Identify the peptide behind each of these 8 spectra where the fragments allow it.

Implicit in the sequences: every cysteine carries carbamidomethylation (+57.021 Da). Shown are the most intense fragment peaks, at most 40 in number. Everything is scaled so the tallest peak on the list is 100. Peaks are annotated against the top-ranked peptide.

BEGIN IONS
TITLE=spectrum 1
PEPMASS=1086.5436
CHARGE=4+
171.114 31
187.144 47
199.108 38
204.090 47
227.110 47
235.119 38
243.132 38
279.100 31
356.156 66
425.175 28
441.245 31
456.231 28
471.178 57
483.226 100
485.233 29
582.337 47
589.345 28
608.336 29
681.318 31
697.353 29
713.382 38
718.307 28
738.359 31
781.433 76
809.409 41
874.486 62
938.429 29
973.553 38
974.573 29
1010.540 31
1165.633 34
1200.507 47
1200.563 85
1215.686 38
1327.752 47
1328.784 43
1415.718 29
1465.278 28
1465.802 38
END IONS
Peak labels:
m/z 187.144: a2
m/z 471.178: int DPEE
m/z 483.226: int PPSSN
m/z 582.337: y4
m/z 589.345: int PHLQL
m/z 697.353: b7
m/z 781.433: y12++
m/z 874.486: y13++
m/z 1165.633: y19++
m/z 1327.752: y10
Matches:
1. TLPPSSNPTGAEFDPEEDEPTLEAAWPHLQLVYEFFLR - 0.60
Observed mass: 4342.145 Da

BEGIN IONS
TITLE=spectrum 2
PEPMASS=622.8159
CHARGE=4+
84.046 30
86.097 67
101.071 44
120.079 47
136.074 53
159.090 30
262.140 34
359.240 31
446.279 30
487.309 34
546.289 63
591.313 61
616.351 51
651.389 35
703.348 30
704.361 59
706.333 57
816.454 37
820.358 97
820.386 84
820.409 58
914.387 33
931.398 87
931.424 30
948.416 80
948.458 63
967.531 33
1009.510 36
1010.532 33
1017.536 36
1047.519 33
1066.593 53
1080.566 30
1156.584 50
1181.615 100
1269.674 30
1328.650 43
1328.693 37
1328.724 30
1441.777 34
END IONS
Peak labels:
m/z 86.097: immonium L/I
m/z 101.071: immonium Q
m/z 120.079: immonium F
m/z 262.140: y2
m/z 546.289: y5
m/z 706.333: y6
m/z 820.358: y7
m/z 931.398: y8-NH3
m/z 948.416: y8
m/z 1328.650: b12
Matches:
1. TADQTSLHLVDFLVQNCGNLDK - 0.90
Mods: only the fixed ones; Observed mass: 2487.234 Da; Order not fixed by the main ion series: T1-F12, L13-V14, G18-L20, D21-K22

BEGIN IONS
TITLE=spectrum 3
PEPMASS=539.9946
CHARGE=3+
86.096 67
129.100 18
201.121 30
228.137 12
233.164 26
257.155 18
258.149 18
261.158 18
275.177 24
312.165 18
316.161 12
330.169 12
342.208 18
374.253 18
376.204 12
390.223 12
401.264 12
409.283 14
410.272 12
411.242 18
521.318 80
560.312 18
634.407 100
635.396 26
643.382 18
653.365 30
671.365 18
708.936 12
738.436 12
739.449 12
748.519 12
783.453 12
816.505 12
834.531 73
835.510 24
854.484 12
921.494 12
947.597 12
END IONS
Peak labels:
m/z 86.096: immonium L/I
m/z 201.121: a2
m/z 258.149: y2-NH3
m/z 261.158: y4++
m/z 275.177: y2
m/z 330.169: int IES
m/z 342.208: b3
m/z 374.253: y6++
m/z 521.318: y4
m/z 634.407: y5
m/z 653.365: b6-H2O
m/z 671.365: b6
m/z 816.505: y7-H2O
m/z 834.531: y7
m/z 947.597: y8
Matches:
1. EVIESLLSLLFVQK - 0.90
Mods: none; Observed mass: 1616.962 Da; Order not fixed by the main ion series: E1-I3, E4-L6, F11-V12, Q13-K14

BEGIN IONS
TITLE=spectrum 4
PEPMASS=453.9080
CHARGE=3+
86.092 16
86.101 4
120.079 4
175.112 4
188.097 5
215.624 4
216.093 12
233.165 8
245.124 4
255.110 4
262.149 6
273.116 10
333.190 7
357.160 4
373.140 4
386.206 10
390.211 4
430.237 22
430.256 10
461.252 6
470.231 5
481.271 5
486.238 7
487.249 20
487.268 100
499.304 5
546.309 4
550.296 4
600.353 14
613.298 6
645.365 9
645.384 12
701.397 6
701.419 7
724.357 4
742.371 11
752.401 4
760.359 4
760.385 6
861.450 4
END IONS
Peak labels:
m/z 215.624: y4++
m/z 245.124: a3
m/z 255.110: b3-H2O
m/z 262.149: y2
m/z 273.116: b3
m/z 333.190: y3
m/z 386.206: b4
m/z 430.237: y4
m/z 470.231: y5-NH3
m/z 481.271: b5-H2O
m/z 487.268: y5
m/z 600.353: y6
m/z 701.397: y7
m/z 760.359: b7
Matches:
1. NTGIICTIGPASR - 0.99
Mods: only the fixed ones; Observed mass: 1358.702 Da; Order not fixed by the main ion series: N1-G3, I5-C6, S12-R13

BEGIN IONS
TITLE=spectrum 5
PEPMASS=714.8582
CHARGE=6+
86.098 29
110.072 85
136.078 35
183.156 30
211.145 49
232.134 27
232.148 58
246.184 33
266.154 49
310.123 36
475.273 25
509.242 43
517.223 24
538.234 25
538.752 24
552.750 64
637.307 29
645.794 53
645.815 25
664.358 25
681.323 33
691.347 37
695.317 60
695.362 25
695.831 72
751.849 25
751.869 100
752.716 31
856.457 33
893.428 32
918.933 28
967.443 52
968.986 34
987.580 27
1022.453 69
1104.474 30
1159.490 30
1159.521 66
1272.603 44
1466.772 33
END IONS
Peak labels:
m/z 86.098: immonium L/I
m/z 110.072: immonium H
m/z 266.154: int PPA
m/z 310.123: b3
m/z 475.273: y4
m/z 509.242: int PPAQD
m/z 538.234: b5
m/z 552.750: b11++
m/z 645.794: b12++
m/z 691.347: y6
m/z 695.317: b13++
m/z 751.849: b14++
m/z 918.933: y16++
m/z 1022.453: y9
m/z 1104.474: b11
m/z 1159.490: y10
m/z 1272.603: y11
Matches:
1. DGHLDGSEVGHWVLPPAQDQPLVEANHLLHESDTDKDGR - 0.60
Observed mass: 4283.106 Da

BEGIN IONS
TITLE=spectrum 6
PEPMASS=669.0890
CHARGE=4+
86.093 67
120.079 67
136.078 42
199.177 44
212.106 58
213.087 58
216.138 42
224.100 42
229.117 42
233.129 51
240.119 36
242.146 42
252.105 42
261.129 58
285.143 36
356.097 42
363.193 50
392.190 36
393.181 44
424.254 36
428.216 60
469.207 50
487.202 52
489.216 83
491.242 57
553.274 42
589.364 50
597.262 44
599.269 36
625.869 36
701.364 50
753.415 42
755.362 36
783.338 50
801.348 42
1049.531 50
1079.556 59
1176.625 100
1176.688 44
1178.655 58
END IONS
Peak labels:
m/z 136.078: immonium Y
m/z 216.138: y2-H2O
m/z 363.193: y3
m/z 487.202: b4
m/z 589.364: y5
m/z 597.262: b5-H2O
m/z 783.338: b6-H2O
m/z 801.348: b6
m/z 1176.625: y10
Matches:
1. EEDLQWVLTDGPNPPYMVLLESK - 0.60
Observed mass: 2672.327 Da

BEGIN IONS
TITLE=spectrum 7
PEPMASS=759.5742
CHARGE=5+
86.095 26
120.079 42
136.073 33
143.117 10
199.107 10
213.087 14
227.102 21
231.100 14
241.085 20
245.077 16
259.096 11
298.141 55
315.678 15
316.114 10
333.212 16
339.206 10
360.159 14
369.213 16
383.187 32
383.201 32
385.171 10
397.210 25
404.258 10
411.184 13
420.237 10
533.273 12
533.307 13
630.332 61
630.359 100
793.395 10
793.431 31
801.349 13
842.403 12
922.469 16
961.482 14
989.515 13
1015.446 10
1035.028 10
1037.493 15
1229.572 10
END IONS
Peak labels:
m/z 86.095: immonium L/I
m/z 120.079: immonium F
m/z 136.073: immonium Y
m/z 231.100: a2
m/z 241.085: b2-H2O
m/z 259.096: b2
m/z 298.141: int PEA
m/z 315.678: y6++
m/z 316.114: b3
m/z 333.212: y3
m/z 339.206: int PLQ
m/z 360.159: int PDF
m/z 397.210: y7++
m/z 404.258: y4
m/z 411.184: b4-H2O
m/z 420.237: int KPGH
m/z 793.395: y7
m/z 801.349: b7-H2O
m/z 922.469: y8
m/z 1015.446: b9-H2O
m/z 1037.493: y9
Matches:
1. EEGIENFDVYAIKPGHPLQPDFFLDEYPEAVSK - 0.90
Mods: none; Observed mass: 3792.835 Da; Order not fixed by the main ion series: I4-L24, P28-E29, V31-K33

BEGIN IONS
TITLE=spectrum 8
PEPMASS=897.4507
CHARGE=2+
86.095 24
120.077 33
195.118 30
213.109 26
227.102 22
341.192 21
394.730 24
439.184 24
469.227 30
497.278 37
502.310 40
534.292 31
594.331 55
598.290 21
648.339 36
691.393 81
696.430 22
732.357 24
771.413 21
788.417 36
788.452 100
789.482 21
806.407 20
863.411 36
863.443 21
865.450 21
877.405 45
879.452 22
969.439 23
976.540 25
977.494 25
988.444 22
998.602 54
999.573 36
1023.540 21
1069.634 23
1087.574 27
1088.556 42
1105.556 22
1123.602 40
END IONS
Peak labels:
m/z 86.095: immonium L/I
m/z 691.393: y6
m/z 788.417: y7-H2O
m/z 806.407: y7
m/z 988.444: b9
m/z 1087.574: y10
Matches:
1. ETELFSPPSDVRGMTK - 0.60
Observed mass: 1792.887 Da

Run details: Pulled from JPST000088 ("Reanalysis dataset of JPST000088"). Source organism: Homo sapiens. Raw data were re-searched with three search engines and a combined score under target-decoy FDR control. Runs are repeated analyses of the same fibroblast line, with no experimental groups. Enzyme used for proteolysis: trypsin. Recorded on TripleTOF 5600.